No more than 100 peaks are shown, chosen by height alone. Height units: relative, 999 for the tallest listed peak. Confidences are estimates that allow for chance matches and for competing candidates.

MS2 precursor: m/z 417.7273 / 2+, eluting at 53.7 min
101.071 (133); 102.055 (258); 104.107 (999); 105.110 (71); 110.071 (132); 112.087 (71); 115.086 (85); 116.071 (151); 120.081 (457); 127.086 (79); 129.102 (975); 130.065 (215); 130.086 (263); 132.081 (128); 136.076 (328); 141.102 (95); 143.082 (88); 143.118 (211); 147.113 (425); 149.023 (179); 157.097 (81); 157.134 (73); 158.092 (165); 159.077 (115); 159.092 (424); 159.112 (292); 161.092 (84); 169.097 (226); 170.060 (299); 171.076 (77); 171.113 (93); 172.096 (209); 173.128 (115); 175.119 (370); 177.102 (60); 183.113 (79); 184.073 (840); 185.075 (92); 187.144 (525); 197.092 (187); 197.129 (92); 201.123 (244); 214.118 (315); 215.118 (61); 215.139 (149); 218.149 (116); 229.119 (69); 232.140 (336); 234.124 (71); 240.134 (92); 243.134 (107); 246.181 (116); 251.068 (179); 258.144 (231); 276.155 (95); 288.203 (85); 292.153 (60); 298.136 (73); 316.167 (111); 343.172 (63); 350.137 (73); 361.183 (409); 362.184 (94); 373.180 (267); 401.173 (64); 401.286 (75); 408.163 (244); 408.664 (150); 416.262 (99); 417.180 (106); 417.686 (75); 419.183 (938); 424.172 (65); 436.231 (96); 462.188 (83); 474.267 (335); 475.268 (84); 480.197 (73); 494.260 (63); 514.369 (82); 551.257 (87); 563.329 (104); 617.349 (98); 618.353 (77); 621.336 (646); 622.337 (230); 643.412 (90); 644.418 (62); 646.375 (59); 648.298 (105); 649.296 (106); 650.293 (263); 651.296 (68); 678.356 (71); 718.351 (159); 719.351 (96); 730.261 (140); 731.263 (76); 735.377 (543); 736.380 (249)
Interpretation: VNFLEGR
Estimated confidence: confident
PTMs: none
Bond coverage: 6 of 6
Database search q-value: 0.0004
Source protein: FAD-binding FR-type domain-containing protein (D9Q98_001120, A0A9D4Z2A8)
Species: Chlorella vulgaris
Observed mass: 833.440 Da
Residues the ladder does not order: none
Annotation: 175.119 (y1) | 232.140 (y2) | 621.336 (y5) | 735.377 (y6) | 214.118 (b2) | 361.183 (b3) | 474.267 (b4) | 158.092 (y1-NH3) | 718.351 (y6-NH3) | 197.092 (b2-NH3) | 343.172 (b3-H2O) | 102.055 (E immonium) | 112.087 (R-NH3 immonium) | 120.081 (F immonium) | 362.184 (b3 13C) | 475.268 (b4 13C) | 622.337 (y5 13C) | 719.351 (y6-NH3 13C) | 736.380 (y6 13C)

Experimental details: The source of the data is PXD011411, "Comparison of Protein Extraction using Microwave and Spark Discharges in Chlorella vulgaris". The sample was obtained from Chlorella vulgaris. Recorded for this sample: material: whole cells; treatment: spark discharge; extract: pellet; time: directly processed. Enzyme: trypsin. For these measurements the instrument was Q Exactive and fragmentation was done by HCD.